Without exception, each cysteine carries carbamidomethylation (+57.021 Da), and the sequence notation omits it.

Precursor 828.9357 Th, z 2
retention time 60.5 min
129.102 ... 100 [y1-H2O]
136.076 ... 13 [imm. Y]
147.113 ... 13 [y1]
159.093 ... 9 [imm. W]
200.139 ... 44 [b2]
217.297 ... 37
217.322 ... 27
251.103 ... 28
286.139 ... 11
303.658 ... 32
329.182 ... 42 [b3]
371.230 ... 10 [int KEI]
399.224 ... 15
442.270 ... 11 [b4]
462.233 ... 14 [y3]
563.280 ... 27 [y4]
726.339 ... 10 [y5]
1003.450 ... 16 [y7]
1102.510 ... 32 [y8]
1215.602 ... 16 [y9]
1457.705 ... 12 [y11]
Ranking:
1. AKEIIVNYYTWEK | 99%
Mods: none
Formula: C79H117N17O22
Precursor mass error: +0.6 ppm
Backbone bonds with an ion: 9 of 12
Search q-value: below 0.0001
Measured neutral mass: 1655.857 Da
Residues the ladder does not order: A1-K2, N7-Y8, W11-E12

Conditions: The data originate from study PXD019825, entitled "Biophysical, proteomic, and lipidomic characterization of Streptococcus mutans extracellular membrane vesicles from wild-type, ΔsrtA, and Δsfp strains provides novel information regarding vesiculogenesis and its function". The sample originates from Streptococcus mutans serotype C. Sample conditions: material: cytoplasmic membrane; medium: Terleckyj defined medium; genotype: wild type. Digestion was done with trypsin. Instrument: Q Exactive HF.